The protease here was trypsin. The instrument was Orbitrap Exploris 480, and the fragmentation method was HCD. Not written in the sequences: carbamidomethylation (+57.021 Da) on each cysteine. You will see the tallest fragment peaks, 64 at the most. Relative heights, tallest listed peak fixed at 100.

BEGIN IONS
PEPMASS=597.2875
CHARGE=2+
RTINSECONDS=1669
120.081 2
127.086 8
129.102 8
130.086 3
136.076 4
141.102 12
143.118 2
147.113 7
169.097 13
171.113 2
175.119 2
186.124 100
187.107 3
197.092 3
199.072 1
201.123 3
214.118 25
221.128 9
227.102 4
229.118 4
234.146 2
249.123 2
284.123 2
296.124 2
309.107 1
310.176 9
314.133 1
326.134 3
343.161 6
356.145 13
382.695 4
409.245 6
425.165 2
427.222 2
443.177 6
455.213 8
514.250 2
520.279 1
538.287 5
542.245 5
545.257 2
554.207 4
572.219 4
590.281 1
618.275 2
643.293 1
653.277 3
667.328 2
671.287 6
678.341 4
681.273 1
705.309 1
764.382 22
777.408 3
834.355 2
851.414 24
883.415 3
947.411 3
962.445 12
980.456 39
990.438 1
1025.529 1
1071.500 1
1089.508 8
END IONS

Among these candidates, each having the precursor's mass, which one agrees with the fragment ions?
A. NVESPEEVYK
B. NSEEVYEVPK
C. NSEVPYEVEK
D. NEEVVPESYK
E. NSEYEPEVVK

Which one? A, NVESPEEVYK. Number of matched b and y ions: 11 for A, 1 for B, 4 for C, 2 for D and 1 for E.

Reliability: near certain, 99%
What each peak is:
y1-H2O	129.102
y1-NH3	130.086
Imm-Y	136.076
y1	147.113
a2	186.124
b2-NH3	197.092
int. VE-CO	201.123
b2	214.118
int. PE	227.102
int. VE	229.118
int. ESP-H2O	296.124
y2	310.176
int. ESP	314.133
b3-NH3	326.134
b3	343.161
int. PEE	356.145
y6 2+	382.695
y3	409.245
int. ESPE	443.177
int. PEEV	455.213
y4-H2O	520.279
y4	538.287
int. PEEVY	618.275
y5	667.328
y6	764.382
y7	851.414
y8-H2O	962.445
y8	980.456